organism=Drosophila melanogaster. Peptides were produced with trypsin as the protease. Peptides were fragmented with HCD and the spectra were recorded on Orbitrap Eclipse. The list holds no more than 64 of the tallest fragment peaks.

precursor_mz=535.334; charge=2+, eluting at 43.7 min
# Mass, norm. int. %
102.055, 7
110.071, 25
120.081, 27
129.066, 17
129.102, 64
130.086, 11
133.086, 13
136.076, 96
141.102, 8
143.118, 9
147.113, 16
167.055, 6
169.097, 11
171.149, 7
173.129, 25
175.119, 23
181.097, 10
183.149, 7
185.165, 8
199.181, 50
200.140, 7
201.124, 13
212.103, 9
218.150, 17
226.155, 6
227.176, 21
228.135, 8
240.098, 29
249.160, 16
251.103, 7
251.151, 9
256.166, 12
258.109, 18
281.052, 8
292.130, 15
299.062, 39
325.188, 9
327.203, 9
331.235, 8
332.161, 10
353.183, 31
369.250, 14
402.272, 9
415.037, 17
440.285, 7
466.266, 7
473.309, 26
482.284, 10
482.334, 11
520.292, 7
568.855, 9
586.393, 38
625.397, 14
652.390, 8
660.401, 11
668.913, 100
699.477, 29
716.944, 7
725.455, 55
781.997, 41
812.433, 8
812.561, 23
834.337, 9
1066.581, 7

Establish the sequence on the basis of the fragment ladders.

Precursor: m/z 535.334; charge: 2+; neutral mass: 1068.653 Da.

From the C-terminus, the y series, with water plus one proton (19.018) as its origin:
y1 147.113: +128.095 = K
y2 218.150: +71.037 = A
y3 331.235: +113.085 = L/I
y4 402.272: +71.037 = A
y5 473.309: +71.037 = A
y6 586.393: +113.084 = L/I
y7 699.477: +113.084 = L/I
y8 812.561: +113.084 = L/I
Whole peptide (MH+) minus the last y ion: 257.10 = possibly A + W, or C(+57.02) + P, or E + Q

Combined: {257.10}LLLAALAK. These steps give only the mass of each gap. Read L as L or I.

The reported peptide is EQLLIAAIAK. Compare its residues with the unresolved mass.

EQ accounts for the 257.10 gap (calc. 257.101).
Its calculated mass is 1068.654 Da, and the precursor gives 1068.653.

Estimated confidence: high
Identified fragments:
m/z 147.113: y1
m/z 218.150: y2
m/z 331.235: y3
m/z 402.272: y4
m/z 473.309: y5
m/z 586.393: y6
m/z 699.477: y7
m/z 812.561: y8
m/z 258.109: b2
m/z 129.102: y1-H2O
m/z 130.086: y1-NH3
m/z 200.140: y2-H2O
m/z 201.124: y2-NH3
m/z 240.098: b2-H2O
m/z 353.183: b3-H2O
m/z 466.266: b4-H2O
m/z 102.055: a1
m/z 256.166: int IAA
m/z 327.203: int AAIA
m/z 369.250: int LIAA